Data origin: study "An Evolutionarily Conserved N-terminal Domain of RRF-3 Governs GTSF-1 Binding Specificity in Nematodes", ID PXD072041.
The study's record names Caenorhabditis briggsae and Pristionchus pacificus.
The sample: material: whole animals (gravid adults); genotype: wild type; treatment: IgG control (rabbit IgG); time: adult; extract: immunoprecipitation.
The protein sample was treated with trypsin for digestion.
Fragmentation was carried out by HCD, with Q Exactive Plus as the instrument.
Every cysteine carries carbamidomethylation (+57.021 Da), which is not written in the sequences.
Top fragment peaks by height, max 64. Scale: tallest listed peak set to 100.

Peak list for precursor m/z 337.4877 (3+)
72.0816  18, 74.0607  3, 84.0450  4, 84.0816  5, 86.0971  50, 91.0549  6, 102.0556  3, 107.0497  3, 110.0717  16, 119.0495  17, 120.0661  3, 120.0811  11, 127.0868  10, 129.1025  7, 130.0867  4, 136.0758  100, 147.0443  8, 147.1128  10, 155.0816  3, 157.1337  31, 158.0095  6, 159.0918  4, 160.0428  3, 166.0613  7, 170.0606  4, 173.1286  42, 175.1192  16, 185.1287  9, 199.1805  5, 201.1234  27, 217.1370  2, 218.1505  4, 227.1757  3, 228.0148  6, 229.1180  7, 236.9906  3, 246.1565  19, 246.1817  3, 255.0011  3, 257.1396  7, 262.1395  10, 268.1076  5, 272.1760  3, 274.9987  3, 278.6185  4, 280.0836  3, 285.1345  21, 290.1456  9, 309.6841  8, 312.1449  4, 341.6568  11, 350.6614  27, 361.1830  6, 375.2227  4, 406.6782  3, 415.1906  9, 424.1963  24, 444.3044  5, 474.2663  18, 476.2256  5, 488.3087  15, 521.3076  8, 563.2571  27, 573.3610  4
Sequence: YFHSWDR, confident
PTMs: none
Calculated mass: 1009.4406 Da
Precursor mass error: +0.6 ppm
Matched intensity: 36%
Cleavages seen: 6 of 6
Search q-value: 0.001
Protein: Tag-18 (WBGene00097050, A0A2A6BDI6)
Organism: Pristionchus pacificus
Stretches of unproven order: none
What each peak is:
mz,ion
110.0717,immonium H
120.0811,immonium F
136.0758,immonium Y
159.0918,immonium W
175.1192,y1
290.1456,y2
341.6568,y5-H2O++
350.6614,y5++
415.1906,y6-H2O++
424.1963,y6++
476.2256,y3
563.2571,y4